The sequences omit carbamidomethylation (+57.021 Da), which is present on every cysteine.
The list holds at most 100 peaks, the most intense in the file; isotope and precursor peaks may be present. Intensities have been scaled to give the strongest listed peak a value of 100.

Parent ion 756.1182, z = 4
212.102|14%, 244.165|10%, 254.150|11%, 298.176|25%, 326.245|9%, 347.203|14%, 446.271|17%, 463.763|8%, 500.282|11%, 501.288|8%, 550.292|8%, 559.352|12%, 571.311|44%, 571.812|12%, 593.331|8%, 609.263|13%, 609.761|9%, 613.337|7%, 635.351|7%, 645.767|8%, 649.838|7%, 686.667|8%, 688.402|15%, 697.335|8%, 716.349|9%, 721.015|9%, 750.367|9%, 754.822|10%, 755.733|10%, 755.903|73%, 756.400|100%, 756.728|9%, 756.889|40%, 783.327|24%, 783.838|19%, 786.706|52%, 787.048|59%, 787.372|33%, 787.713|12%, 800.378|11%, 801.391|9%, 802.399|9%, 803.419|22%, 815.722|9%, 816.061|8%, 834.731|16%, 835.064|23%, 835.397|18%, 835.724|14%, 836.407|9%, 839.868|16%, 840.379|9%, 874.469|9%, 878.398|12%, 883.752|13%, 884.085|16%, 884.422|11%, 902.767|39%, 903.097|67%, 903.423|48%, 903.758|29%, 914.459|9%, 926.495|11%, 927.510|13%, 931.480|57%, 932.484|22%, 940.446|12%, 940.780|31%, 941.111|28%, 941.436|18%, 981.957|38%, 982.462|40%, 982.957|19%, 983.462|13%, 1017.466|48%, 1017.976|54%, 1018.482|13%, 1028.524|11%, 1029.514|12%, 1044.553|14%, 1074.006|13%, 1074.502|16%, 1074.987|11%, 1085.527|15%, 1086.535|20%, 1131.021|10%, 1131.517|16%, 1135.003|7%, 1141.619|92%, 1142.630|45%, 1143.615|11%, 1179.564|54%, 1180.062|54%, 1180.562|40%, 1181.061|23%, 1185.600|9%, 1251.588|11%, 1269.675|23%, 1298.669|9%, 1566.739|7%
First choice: TTIGFGSPNLAGSHDCHGAPLGADEIVATR (high, 99%)
Modified residues: only the fixed ones
Precursor neutral mass: 3020.444 Da
Residues whose order the peaks leave open: G12-D15, C16-H17, G18-A19, A28-R30
Marked peaks: internal-PN at 212.102; b3-H2O at 298.176; y3 at 347.203; y4 at 446.271; y5 at 559.352; y11²⁺ at 571.311; y11²⁺ isotope at 571.812; y13²⁺ at 635.351; y6 at 688.402; y21³⁺ at 716.349; y23³⁺ at 786.706; y7 at 803.419; y24³⁺ at 815.722; y24³⁺ isotope at 816.061; y25³⁺ at 834.731; y25³⁺ isotope at 835.064; y25³⁺ 2nd isotope at 835.397; y8 at 874.469; y26³⁺ at 883.752; y26³⁺ isotope at 884.085; y26³⁺ 2nd isotope at 884.422; y27³⁺ at 902.767; y27³⁺ isotope at 903.097; y9-NH3 at 914.459; y9 at 931.480; y9 isotope at 932.484; y28³⁺ at 940.446; y28³⁺ isotope at 940.780; y28³⁺ 2nd isotope at 941.111; y19²⁺ at 981.957; y19²⁺ isotope at 982.462; y19²⁺ 2nd isotope at 982.957; y19²⁺ 3rd isotope at 983.462; y20²⁺ at 1017.466; y20²⁺ isotope at 1017.976; y20²⁺ 2nd isotope at 1018.482; y10 at 1044.553; y21²⁺ at 1074.006; y21²⁺ isotope at 1074.502; y22²⁺ at 1131.021; y22²⁺ isotope at 1131.517; y11 at 1141.619; y11 isotope at 1142.630; y23²⁺ at 1179.564; y23²⁺ isotope at 1180.062; y23²⁺ 2nd isotope at 1180.562; y23²⁺ 3rd isotope at 1181.061; b13-H2O at 1185.600; y25²⁺ at 1251.588; y13 at 1269.675; y15 at 1566.739

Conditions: Sample details: organism: Loripes orbiculatus with symbionts (Candidatus Thiodiazotropha taylori, Shewanella sp.); material: gill tissue; setting: intertidal seagrass sediment. The protease used was trypsin. The peptide ions were fragmented by HCD; the mass spectrometer was Q Exactive HF.